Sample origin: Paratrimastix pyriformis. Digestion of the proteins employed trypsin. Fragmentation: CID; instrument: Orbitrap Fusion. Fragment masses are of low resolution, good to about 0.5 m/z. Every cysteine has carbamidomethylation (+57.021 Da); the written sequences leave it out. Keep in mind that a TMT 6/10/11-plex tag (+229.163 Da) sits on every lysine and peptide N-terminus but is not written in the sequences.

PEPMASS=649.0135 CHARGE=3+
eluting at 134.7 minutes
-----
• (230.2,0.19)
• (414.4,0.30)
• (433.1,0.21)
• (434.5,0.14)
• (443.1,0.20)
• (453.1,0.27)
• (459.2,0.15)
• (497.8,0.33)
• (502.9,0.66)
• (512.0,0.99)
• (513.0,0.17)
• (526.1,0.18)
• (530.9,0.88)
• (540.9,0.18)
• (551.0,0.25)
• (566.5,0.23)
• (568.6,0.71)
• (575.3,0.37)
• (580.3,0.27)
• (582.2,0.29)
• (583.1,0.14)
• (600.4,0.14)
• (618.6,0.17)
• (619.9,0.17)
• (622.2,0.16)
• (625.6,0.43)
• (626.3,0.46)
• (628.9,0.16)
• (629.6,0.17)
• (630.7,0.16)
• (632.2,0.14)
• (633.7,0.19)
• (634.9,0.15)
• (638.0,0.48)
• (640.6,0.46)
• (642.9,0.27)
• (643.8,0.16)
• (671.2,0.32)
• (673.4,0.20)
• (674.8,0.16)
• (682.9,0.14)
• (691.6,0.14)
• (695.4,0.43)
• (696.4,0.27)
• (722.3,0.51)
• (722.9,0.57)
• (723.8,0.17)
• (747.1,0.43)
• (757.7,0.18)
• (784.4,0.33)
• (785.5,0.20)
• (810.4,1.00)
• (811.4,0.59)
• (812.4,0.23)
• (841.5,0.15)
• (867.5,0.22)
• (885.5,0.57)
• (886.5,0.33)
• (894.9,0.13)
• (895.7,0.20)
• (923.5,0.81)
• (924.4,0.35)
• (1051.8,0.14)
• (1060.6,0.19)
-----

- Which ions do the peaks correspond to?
  m/z 453.1: y3 +MFR
m/z 582.2: y4 +E
m/z 695.4: y5 +L
m/z 810.4: y6 +D
m/z 923.5: y7 +L
m/z 1060.6: y8 +H
m/z 530.9: y8^2
m/z 638.0: y10^2 +LT
m/z 414.4: b2 +AL
m/z 784.4: b5 +PCL
m/z 885.5: b6 +T
m/z 512.0: b7^2 +H
m/z 568.6: b8^2 +L
m/z 626.3: b9^2 +D
m/z 747.1: b11^2 +LE
m/z 867.5: b6-H2O
m/z 502.9: b7-H2O^2
m/z 673.4: b10-H2O^2
m/z 583.1: y4 13C
m/z 785.5: b5 13C
m/z 811.4: y6 13C
m/z 886.5: b6 13C
m/z 924.4: y7 13C

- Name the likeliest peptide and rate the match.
  ALPCLTHLDLEMFR
Probability: 0.99
Other possibilities: none found

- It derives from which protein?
  Uncharacterized protein (PAPYR_647, A0ABQ8UZ50), residues 321 to 334.

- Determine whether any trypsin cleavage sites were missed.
  Missed sites: 0.